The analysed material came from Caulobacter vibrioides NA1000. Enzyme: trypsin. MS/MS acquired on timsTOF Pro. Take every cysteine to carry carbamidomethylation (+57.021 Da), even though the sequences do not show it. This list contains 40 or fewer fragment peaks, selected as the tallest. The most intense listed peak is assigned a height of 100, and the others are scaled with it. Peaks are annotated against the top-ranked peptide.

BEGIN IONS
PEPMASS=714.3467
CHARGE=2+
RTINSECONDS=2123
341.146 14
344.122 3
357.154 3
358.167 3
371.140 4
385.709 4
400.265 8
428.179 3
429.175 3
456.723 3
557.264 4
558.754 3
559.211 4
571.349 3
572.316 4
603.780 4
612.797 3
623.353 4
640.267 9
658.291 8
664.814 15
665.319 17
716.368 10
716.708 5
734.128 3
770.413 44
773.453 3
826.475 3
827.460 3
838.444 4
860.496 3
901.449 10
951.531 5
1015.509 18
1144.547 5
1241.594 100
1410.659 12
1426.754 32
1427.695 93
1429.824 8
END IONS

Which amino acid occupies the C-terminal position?
Lysine [K].

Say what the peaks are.
341.146 [internal PEN], 385.709 [y7(2+)], 400.265 [y3], 428.179 [internal SPEN], 572.316 [y5], 612.797 [y11-NH3(2+)], 640.267 [b6-H2O], 658.291 [b6], 664.814 [y12(2+)], 665.319 [y12(2+) iso1], 770.413 [y7], 901.449 [y8], 1015.509 [y9], 1144.547 [y10], 1241.594 [y11], 1427.695 [precursor]

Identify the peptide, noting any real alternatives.
1) VSPENMPTGDRPK (0.99)

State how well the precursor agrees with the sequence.
That is an error of -6.0 ppm, since the calculated m/z is 714.3510.

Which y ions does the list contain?
y3, y5, y7, y8, y9, y10, y11 and y12.